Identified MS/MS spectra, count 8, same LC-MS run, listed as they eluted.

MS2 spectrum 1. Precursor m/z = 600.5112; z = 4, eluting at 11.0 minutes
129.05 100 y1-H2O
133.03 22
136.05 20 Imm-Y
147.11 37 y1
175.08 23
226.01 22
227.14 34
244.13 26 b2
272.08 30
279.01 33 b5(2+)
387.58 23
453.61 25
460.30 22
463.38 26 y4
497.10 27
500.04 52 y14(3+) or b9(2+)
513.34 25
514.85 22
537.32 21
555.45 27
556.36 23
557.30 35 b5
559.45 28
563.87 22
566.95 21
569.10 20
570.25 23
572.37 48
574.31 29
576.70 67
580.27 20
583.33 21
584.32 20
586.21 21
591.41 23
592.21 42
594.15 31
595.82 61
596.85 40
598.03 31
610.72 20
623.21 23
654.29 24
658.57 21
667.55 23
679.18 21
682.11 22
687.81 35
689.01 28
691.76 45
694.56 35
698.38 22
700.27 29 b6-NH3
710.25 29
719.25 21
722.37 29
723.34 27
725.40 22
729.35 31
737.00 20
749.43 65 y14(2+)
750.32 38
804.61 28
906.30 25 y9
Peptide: SRPDTC[Carbamidomethyl]GQPEYDSPGSSDGMKK 90%
Precursor mass error: -0.4 ppm | Protein match: Zinc finger 30C (zf30C, O44122) | Order taken from the database: S1-R2, P3-T5, C6-Q8, P9-S13, P14-D18, G19-K21

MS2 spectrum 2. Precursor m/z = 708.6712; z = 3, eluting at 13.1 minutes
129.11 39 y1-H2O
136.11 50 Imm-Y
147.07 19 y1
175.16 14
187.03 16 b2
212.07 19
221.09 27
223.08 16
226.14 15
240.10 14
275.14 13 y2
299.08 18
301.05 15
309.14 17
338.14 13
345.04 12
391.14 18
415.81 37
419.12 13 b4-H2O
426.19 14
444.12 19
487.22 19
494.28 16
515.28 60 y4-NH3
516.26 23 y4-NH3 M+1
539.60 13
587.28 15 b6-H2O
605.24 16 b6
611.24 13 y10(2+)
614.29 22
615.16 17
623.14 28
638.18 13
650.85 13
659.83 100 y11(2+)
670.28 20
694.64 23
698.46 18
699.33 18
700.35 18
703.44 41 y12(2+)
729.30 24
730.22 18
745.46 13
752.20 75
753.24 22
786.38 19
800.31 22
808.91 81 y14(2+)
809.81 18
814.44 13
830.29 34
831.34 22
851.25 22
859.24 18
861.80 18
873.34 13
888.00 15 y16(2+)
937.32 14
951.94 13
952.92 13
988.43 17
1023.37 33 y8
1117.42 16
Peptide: VSYSAPNSPPTPHEQQEQK 99%
Precursor mass error: -0.1 ppm | Protein match: Zinc finger protein squeeze (sqz, Q9VDZ3) | Order taken from the database: V1-S2, S4-A5, P10-T11, P12-E17

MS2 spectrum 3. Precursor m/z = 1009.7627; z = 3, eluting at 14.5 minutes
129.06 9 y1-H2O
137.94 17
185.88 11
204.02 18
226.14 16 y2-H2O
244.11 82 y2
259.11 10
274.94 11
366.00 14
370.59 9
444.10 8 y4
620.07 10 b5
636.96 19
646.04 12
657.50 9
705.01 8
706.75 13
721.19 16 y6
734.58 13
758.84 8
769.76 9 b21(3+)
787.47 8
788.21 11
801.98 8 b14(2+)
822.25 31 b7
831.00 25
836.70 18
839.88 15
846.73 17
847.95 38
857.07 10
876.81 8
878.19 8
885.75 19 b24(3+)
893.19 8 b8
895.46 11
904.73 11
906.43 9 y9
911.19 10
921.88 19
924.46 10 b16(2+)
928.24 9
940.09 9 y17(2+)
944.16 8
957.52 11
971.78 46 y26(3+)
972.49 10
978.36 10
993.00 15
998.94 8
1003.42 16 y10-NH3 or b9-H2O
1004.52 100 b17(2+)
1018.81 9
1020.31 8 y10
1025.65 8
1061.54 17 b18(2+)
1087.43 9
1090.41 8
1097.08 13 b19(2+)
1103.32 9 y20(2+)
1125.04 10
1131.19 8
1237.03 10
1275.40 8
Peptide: DRNYASDAQQTTNHMNC[Carbamidomethyl]NAGGYNAEPK 99%
Precursor mass error: +1.0 ppm | Protein match: Anastral spindle 2, isoform A (ana2, Q9XZ31) | Order taken from the database: R2-A5, S6-D7, T11-H14, M15-N16, Y22-N23, P26-K27

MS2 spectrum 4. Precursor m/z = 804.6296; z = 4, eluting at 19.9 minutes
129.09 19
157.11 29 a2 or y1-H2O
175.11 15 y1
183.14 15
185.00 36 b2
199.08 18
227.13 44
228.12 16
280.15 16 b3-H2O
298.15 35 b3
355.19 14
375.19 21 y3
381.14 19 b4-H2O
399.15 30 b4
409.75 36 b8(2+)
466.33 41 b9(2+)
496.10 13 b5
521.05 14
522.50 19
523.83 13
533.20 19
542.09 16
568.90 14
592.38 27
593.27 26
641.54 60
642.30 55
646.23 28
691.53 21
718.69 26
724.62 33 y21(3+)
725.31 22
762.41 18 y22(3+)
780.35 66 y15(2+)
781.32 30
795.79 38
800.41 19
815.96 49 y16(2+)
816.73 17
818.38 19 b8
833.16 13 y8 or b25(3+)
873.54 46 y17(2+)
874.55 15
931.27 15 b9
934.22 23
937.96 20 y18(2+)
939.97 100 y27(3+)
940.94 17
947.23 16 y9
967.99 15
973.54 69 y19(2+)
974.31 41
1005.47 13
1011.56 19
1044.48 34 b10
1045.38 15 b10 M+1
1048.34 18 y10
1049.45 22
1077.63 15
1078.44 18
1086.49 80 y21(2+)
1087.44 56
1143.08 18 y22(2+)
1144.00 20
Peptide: SPLTPANHILPEAEDAPYGGHTNGGQTDAER 99%
Precursor mass error: -0.7 ppm | Protein match: LD40415p (Dmel\CG14005, Q9VMM4) | Order taken from the database: S1-P2, A6-H8, P11-E12, P17-H21, N23-D28, A29-E30

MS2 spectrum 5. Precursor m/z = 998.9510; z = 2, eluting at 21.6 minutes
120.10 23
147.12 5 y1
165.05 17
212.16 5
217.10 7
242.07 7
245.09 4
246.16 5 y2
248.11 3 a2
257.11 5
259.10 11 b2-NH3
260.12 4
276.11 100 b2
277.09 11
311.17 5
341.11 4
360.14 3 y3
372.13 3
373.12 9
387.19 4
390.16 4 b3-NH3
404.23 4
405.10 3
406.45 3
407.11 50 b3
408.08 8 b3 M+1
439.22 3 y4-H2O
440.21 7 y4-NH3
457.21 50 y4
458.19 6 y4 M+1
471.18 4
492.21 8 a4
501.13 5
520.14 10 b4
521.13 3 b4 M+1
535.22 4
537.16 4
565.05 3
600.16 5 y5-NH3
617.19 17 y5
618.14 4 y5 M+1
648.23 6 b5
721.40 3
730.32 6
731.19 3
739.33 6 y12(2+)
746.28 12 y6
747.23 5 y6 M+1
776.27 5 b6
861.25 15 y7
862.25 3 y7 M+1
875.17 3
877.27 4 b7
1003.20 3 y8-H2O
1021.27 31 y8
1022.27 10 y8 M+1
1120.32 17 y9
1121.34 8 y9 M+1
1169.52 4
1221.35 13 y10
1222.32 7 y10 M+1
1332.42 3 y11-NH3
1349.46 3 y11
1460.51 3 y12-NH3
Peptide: FQMIQQTVC[Carbamidomethyl]DEC[Carbamidomethyl]PNVK 99%
Precursor mass error: +1.1 ppm | Protein match: DnaJ homolog shv (shv, Q9VPQ2) | Order taken from the database: F1-Q2

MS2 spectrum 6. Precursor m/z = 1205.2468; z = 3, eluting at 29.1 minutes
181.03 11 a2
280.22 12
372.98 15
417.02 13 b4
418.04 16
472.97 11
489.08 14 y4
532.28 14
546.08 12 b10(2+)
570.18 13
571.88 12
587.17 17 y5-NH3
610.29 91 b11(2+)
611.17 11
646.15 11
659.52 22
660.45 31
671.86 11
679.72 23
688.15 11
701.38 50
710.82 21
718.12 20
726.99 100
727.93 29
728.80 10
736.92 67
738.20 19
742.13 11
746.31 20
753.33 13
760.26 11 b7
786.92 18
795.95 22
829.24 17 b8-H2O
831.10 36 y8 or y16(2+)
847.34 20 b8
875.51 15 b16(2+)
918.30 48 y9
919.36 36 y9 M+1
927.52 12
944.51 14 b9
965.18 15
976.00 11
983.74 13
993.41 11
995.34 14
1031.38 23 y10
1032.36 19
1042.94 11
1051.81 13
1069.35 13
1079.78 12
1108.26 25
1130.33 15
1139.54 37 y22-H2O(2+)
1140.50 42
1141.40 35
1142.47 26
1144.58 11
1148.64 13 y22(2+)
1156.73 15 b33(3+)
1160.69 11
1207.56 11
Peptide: HAAHTLESPFQVTAVC[Carbamidomethyl]FGDTGEQVISGGIDNEVK 90%
Precursor mass error: +0.9 ppm | Protein match: U5 small nuclear ribonucleoprotein 40 kDa protein (Dmel\CG3436, Q9VPL0) | Order taken from the database: H1-H4, T5-E7, T13-C16, F17-V24, S26-D30, N31-V33

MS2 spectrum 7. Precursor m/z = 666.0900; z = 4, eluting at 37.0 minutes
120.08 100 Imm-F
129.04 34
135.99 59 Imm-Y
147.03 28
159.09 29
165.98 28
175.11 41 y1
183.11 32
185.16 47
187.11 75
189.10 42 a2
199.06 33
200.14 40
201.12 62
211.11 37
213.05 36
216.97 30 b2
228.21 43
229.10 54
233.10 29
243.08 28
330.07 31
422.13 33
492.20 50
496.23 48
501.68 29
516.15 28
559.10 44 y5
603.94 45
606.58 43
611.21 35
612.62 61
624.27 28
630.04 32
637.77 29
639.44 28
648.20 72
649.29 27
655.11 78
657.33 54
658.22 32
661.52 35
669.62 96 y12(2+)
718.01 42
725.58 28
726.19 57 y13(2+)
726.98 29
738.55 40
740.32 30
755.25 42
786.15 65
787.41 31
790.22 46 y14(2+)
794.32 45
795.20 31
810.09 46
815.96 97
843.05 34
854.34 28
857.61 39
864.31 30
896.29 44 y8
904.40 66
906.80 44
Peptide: DTDYDRGFLQLLSQLTHVGNVNR 90%; alternatively ISEPM[Oxidation]KLEHWALLLEVMQSMMK selected as M+1 5%
Precursor mass error: +0.1 ppm | Order taken from the database: D1-T2, D3-L9, L12-L15, T16-V18, G19-N22

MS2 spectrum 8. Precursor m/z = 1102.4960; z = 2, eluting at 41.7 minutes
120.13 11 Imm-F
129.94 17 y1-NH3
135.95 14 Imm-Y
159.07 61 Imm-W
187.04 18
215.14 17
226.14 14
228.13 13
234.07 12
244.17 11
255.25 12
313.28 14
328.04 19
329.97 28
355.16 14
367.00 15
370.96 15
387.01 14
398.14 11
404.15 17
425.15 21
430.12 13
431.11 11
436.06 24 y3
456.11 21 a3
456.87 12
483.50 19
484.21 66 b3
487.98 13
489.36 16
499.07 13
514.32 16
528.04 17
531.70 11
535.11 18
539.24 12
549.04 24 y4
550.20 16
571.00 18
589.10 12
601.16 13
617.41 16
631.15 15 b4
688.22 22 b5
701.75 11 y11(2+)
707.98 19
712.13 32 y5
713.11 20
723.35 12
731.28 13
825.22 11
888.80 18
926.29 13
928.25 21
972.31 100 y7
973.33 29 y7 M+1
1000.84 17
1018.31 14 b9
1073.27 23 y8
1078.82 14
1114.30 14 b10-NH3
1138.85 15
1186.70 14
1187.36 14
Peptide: [Gln->pyro-Glu]-QWWFGGGTDLTPYYLC[Carbamidomethyl]EK 99%
Precursor mass error: +2.4 ppm | Protein match: Oxygen-dependent coproporphyrinogen-III oxidase (Coprox, Q9V3D2) | Order taken from the database: Q1-W3, T8-D9, P12-Y13, C16-K18

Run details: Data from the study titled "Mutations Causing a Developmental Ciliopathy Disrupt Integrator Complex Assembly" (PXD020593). The study's record names Drosophila melanogaster and Homo sapiens. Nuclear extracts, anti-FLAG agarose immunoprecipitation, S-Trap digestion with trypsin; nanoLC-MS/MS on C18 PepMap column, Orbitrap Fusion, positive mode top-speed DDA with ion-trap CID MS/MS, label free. Experimental condition: strain: S2. Enzymatic digestion was performed using trypsin. The measurements were made on Orbitrap Fusion. Expect fragment mass errors of up to 0.5 m/z.